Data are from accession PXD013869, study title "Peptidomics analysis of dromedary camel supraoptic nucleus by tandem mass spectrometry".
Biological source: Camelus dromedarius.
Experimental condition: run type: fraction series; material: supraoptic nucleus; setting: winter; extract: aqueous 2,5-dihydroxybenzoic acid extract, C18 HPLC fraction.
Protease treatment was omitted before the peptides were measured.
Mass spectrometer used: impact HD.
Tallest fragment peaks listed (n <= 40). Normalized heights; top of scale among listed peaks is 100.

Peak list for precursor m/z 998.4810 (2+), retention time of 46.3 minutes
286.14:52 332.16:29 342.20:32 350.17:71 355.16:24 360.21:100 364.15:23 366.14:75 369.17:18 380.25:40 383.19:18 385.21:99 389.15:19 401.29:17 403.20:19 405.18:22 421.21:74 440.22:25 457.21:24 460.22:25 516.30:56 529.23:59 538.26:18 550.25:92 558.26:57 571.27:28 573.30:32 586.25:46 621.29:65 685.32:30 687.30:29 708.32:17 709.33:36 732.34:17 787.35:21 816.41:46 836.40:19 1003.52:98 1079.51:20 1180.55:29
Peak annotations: 286.14 internal EGV, 332.16 b3-H2O, 342.20 y3-H2O, 350.17 b3, 360.21 y3, 385.21 internal GVEV, 403.20 b4-H2O, 421.21 b4, 516.30 y5, 550.25 b5, 621.29 b6, 708.32 b7, 816.41 y9, 836.40 b8, 1180.55 b11
Possible identities:
1. YSVAEASKNETGGGEGVEVL (prob. 99%)
Modifications: none
Calculated mass: 1994.9433 Da
Precursor mass error: +2.1 ppm
Share of listed intensity explained: 49%
Bond coverage: 9 of 19
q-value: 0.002
Organism: Camelus dromedarius